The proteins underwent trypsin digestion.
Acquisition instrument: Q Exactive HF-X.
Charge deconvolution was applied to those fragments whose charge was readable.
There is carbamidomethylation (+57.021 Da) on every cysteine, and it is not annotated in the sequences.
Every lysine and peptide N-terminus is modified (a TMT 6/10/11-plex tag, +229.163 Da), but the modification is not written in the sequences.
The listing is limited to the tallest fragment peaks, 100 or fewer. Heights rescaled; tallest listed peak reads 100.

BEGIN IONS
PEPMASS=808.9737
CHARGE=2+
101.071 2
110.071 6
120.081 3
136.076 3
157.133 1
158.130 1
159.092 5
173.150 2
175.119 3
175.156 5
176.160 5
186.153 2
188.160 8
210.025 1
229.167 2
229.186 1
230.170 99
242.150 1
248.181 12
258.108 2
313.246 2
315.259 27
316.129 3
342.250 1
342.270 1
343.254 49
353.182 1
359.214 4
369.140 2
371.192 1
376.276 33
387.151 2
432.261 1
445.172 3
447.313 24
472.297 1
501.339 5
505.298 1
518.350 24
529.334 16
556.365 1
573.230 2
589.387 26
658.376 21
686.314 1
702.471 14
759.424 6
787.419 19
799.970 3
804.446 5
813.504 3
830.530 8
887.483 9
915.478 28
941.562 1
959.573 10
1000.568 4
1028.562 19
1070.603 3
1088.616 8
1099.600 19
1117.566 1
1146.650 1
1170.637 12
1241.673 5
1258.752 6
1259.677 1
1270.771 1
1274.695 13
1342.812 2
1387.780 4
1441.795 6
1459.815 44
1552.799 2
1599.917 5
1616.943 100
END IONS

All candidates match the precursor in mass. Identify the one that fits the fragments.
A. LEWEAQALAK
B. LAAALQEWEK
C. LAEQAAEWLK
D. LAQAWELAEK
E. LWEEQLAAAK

Answer: E

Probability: 0.99
Peak labels:
| m/z | ion |
|---|---|
| 101.07 | Imm-Q |
| 159.09 | Imm-W |
| 230.17 | intact tag |
| 242.15 | int. QL |
| 258.11 | int. EQ |
| 315.26 | a1 |
| 316.13 | int. WE |
| 343.25 | b1 |
| 353.18 | int. EQL-H2O |
| 369.14 | int. EEQ-H2O |
| 371.19 | int. EQL |
| 376.28 | y1 |
| 387.15 | int. EEQ |
| 445.17 | int. WEE |
| 447.31 | y2 |
| 501.34 | a2 |
| 518.35 | y3 |
| 529.33 | b2 |
| 573.23 | int. WEEQ |
| 589.39 | y4 |
| 658.38 | b3 |
| 702.47 | y5 |
| 759.42 | a4 |
| 787.42 | b4 |
| 799.97 | prec-H2O^2 |
| 813.50 | y6-NH3 |
| 830.53 | y6 |
| 887.48 | a5 |
| 915.48 | b5 |
| 941.56 | y7-H2O |
| 959.57 | y7 |
| 1000.57 | a6 |
| 1028.56 | b6 |
| 1070.60 | y8-H2O |
| 1088.62 | y8 |
| 1099.60 | b7 |
| 1170.64 | b8 |
| 1241.67 | b9 |
| 1274.70 | y9 |
| 1616.94 | prec |